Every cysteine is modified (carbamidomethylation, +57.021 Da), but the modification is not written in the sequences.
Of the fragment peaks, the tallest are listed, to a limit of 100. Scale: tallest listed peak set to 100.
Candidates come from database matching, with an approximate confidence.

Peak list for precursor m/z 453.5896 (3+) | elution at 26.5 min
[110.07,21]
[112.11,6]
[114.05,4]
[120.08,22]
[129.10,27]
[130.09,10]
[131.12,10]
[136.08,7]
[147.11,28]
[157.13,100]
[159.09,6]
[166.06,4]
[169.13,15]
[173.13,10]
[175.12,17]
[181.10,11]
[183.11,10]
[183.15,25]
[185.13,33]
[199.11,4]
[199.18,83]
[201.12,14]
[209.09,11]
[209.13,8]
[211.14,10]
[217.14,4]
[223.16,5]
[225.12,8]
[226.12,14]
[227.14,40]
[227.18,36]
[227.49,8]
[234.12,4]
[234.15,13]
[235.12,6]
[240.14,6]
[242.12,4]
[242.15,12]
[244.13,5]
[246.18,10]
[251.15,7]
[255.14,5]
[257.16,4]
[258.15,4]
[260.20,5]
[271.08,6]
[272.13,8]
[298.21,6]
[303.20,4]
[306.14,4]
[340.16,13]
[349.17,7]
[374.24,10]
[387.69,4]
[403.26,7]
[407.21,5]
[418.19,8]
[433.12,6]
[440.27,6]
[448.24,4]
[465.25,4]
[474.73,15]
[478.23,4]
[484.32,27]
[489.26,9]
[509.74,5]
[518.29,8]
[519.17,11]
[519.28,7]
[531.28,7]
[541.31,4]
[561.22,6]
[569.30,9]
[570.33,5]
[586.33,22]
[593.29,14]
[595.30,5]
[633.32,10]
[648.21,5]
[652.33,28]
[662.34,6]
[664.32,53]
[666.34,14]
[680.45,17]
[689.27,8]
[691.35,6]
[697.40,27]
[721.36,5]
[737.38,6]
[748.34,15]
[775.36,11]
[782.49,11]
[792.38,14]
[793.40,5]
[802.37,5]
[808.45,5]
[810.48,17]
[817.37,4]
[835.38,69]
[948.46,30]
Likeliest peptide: AILLISDDDKQK
Confidence in the match: near certain
Other contenders: none
PTMs: none | Precursor mass error: +1.2 ppm | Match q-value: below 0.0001 | Source protein: Gasdermin C (GSDMC, Q2KJ26) | Residues: 228-239 | Protein's organism: Bos taurus
Matched peaks: 157.13 -> a2; 835.38 -> y7; 185.13 -> b2; 948.46 -> y8; 147.11 -> y1; 129.10 -> y1-H2O; 748.34 -> y6; 474.73 -> y8^2; 130.09 -> y1-NH3; 633.32 -> y5; 518.29 -> y4; 418.19 -> y7^2; 531.28 -> y9^2; 403.26 -> y3; 298.21 -> b3; 433.12 -> SDDD internal; 817.37 -> y7-H2O

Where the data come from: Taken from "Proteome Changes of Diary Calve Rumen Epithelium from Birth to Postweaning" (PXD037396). organism=Bos taurus. Sample conditions: strain: Holstein; material: rumen epithelium. Proteins were digested with trypsin. Tandem mass spectra were obtained on Q Exactive HF by means of HCD fragmentation.